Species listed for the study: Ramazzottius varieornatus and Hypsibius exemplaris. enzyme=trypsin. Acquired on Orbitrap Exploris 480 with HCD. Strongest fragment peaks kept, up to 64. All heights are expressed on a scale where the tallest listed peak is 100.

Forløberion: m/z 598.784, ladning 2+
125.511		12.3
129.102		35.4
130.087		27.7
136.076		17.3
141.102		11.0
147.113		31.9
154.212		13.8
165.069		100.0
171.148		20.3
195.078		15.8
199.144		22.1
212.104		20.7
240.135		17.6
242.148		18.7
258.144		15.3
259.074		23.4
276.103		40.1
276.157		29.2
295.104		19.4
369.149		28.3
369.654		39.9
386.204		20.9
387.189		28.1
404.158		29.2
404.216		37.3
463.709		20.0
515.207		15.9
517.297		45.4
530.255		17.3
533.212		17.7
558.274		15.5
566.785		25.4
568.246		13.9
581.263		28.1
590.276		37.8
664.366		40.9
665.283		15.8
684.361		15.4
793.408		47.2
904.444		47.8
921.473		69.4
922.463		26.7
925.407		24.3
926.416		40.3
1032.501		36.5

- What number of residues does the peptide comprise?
  9 residues.

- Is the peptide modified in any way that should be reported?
  Yes, the peptide is modified: oxidation on M1.

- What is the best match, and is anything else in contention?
  * M(ox)QQEFIQEK [99%]

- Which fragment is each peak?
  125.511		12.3 ?
129.102		35.4 y1-H2O
130.087		27.7 y1-NH3
136.076		17.3 ?
141.102		11.0 ?
147.113		31.9 y1
154.212		13.8 ?
165.069		100.0 ?
171.148		20.3 ?
195.078		15.8 ?
199.144		22.1 ?
212.104		20.7 b2-CH4SO
240.135		17.6 ?
242.148		18.7 ?
258.144		15.3 y2-H2O
259.074		23.4 b2-NH3
276.103		40.1 b2
276.157		29.2 y2
295.104		19.4 ?
369.149		28.3 ?
369.654		39.9 ?
386.204		20.9 y3-H2O
387.189		28.1 y3-NH3
404.158		29.2 b3
404.216		37.3 y3
463.709		20.0 ?
515.207		15.9 ?
517.297		45.4 y4
530.255		17.3 ?
533.212		17.7 b4
558.274		15.5 ?
566.785		25.4 parent-CH4SO++
568.246		13.9 ?
581.263		28.1 ?
590.276		37.8 parent-NH3++
664.366		40.9 y5
665.283		15.8 ?
684.361		15.4 ?
793.408		47.2 y6
904.444		47.8 y7-NH3
921.473		69.4 y7
922.463		26.7 ?
925.407		24.3 ?
926.416		40.3 ?
1032.501		36.5 y8-NH3

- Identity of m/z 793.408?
  Peak at m/z 793.408, assigned y6: the last 6 residues (EFIQEK), charge 1+.

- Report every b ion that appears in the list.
  b2, b3 and b4.